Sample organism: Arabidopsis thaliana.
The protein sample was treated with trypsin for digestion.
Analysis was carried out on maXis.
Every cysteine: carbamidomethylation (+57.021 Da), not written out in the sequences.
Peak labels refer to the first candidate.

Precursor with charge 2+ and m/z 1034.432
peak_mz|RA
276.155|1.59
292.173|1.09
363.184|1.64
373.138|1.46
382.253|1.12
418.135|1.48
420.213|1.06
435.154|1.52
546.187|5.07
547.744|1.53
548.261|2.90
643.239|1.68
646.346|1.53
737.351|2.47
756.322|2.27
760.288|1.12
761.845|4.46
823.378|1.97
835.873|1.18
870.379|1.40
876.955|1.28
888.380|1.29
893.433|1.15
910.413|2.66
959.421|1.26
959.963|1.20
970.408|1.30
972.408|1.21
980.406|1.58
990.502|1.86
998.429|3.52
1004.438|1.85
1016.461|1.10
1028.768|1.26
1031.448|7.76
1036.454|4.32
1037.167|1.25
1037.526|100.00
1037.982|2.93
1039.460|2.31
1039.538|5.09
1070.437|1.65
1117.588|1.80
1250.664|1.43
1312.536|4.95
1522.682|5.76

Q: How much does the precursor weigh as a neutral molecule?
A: Using (m/z − 1.00728) × 2, the mass is 2066.849 Da.

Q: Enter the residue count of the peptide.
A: Length: 18 residues.

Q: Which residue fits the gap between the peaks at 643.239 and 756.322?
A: The residue mass of leucine or isoleucine (L/I) is 113.084, which matches the gap of 113.083.

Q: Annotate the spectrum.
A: y2 276.155 | y3 363.184 | internal EDQ 373.138 | b4 546.187 | y5 548.261 | b5 643.239 | b6 756.322 | y14²⁺ 761.845 | y8 823.378 | y9 910.413 | b8-H2O 980.406 | b8 998.429 | y10 1070.437 | y12 1312.536 | y14 1522.682

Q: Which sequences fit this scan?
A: (+42.01)-MEDQPINQCSSSTNASEK
Est. probability: 99%
Alternatives: none found